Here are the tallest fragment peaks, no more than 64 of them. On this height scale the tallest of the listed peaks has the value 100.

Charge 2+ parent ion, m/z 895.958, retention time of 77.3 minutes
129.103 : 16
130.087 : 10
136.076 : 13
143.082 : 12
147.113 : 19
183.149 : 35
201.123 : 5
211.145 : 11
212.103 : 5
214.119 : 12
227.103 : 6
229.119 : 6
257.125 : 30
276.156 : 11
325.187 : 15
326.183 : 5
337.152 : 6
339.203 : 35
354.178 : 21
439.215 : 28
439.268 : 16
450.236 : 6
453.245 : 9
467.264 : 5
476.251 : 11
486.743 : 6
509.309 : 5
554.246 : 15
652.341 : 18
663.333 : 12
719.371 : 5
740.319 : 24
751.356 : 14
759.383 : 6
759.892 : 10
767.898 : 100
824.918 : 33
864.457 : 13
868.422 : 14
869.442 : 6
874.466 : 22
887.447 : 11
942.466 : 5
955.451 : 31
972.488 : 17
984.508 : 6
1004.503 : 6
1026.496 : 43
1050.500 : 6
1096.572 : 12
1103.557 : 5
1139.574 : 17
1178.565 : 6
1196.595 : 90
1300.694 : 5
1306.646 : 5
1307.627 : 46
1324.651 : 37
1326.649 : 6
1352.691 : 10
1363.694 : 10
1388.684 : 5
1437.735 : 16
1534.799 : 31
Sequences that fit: {"(+43.01)-VNPIQGLASKWDYEK": "99%"}
Molecular formula: C81H123N21O25
Monoisotopic mass: 1789.8999 Da
Matched intensity: 81%
Backbone bonds with an ion: 14 of 14
Protein: Cytochrome c oxidase subunit 4 isoform 1, mitochondrial (COX4I1, P13073)
Observed mass: 1789.901 Da
Interpreted peaks: y1-18 at 129.103; y1-17 at 130.087; Y immonium at 136.076; b1 at 143.082; y1 at 147.113; internal PI-28 at 183.149; internal PI at 211.145; internal NP at 212.103; b2 at 257.125; y2 at 276.156; internal NPI at 325.187; a3 at 326.183; b3-17 at 337.152; internal PIQ at 339.203; b3 at 354.178; y3 at 439.215; a4 at 439.268; b4-17 at 450.236; internal NPIQ at 453.245; b4 at 467.264; internal PIQGL at 509.309; y4 at 554.246; b6 at 652.341; y12^2+ at 719.371; y5 at 740.319; y13-17^2+ at 759.383; y13-17^2+ isotope at 759.892; y13^2+ at 767.898; y14^2+ at 824.918; y6 at 868.422; parent-17^2+ at 887.447; y7 at 955.451; y8 at 1026.496; y9 at 1139.574; y10 at 1196.595; y11-18 at 1306.646; y11-17 at 1307.627; y11 at 1324.651; b12 at 1352.691; y12 at 1437.735; y13 at 1534.799

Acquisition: The material is from Homo sapiens. Experimental condition: strain: U2OS; treatment: hydroxyurea; time: 24 h; extract: His10-SUMO-2 conjugate purification (denaturing). Enzymatic digestion was performed using trypsin. The data were collected using HCD fragmentation.